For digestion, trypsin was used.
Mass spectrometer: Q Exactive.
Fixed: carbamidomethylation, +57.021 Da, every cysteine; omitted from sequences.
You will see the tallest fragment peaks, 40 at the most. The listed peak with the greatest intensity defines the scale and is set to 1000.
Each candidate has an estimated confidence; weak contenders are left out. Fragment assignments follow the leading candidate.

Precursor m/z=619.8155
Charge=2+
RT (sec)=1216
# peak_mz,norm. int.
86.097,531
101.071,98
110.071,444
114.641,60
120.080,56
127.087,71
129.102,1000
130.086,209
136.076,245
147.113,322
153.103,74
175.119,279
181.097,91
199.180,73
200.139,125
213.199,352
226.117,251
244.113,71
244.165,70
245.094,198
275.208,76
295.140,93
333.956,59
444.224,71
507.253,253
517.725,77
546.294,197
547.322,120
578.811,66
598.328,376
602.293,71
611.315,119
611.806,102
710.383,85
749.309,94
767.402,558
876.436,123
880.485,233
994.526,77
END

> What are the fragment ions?
147.113 is y1 +K | 275.208 is y2 +K | 547.322 is y5 +GTN | 710.383 is y6 +Y | 767.402 is y7 +G | 880.485 is y8 +I | 994.526 is y9 +N | 546.294 is y10++ +P | 245.094 is b2 +M(ox)P | 129.102 is y1-H2O | 130.086 is y1-NH3 | 181.097 is b2-CH4SO | 295.140 is b3-CH4SO | 602.293 is internal PNIGYG | 86.097 is imm L/I | 136.076 is imm Y

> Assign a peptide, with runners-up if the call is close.
M(ox)PNIGYGTNKK [secure, 99%]